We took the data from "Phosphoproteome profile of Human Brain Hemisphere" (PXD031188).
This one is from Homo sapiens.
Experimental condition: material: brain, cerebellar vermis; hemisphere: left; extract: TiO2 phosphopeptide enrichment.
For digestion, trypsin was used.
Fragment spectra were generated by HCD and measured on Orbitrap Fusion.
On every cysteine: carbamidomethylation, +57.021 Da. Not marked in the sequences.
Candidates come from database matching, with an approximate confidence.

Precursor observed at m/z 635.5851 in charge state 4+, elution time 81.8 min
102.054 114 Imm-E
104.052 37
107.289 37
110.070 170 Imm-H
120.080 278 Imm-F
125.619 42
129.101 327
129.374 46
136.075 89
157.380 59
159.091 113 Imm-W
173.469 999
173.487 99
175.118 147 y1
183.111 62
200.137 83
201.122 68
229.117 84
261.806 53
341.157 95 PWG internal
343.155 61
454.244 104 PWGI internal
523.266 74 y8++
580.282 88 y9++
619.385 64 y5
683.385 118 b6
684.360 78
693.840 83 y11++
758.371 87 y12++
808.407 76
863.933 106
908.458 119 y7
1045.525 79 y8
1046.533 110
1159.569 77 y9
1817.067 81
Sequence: KTPWGIIEVENLNHCEFALLR [strong]
Modifications: only the fixed ones | Monoisotopic mass: 2538.3053 Da | Explained intensity: 41% | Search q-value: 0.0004 | Protein match: Neuronal-specific septin-3 (SEPTIN3, Q9UH03) | Position in protein: 281-301 | Taxon: Homo sapiens | Observed mass: 2538.311 Da | Residues whose order the peaks leave open: K1-I6, I7-V9, N11-L12, C15-E16, F17-L20